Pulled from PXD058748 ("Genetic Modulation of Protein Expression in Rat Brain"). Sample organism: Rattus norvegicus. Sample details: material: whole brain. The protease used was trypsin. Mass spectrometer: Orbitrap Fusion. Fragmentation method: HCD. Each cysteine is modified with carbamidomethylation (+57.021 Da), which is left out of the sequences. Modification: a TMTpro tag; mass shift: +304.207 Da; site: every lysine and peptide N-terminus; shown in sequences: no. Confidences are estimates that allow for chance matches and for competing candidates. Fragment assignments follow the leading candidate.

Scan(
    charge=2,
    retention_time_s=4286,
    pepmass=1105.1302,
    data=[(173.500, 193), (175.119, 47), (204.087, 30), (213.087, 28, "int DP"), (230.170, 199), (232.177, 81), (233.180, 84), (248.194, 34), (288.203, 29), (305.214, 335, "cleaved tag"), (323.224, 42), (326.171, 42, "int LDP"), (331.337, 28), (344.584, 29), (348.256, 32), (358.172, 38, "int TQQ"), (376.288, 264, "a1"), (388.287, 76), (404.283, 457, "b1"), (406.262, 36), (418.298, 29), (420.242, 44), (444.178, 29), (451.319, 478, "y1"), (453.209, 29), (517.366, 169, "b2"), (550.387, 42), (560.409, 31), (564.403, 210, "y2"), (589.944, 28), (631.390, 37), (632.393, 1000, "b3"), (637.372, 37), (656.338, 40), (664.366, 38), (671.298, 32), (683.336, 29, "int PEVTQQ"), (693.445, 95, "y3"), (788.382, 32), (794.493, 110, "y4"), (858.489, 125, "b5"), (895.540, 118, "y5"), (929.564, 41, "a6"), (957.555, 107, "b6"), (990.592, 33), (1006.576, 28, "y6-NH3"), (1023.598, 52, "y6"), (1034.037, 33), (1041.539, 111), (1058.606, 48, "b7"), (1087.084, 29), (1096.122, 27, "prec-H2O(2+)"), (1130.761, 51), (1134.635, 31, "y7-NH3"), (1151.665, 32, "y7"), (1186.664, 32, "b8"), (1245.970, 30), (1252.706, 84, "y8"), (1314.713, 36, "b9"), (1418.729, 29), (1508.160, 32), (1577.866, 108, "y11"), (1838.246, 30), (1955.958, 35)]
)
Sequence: VLDPEVTQQTTELK
Confidence in the match: 99%
PTMs: only the fixed ones; Elemental formula: C85[13C]14H167N19[15N]4O32; Monoisotopic mass: 2208.2499 Da; Cleavages seen: 12 of 13; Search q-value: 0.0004; Protein match: Intraflagellar transport 20 (Ift20, D3ZSV1); Protein positions: 46-59; Species: Rattus norvegicus; Measured neutral mass: 2208.246 Da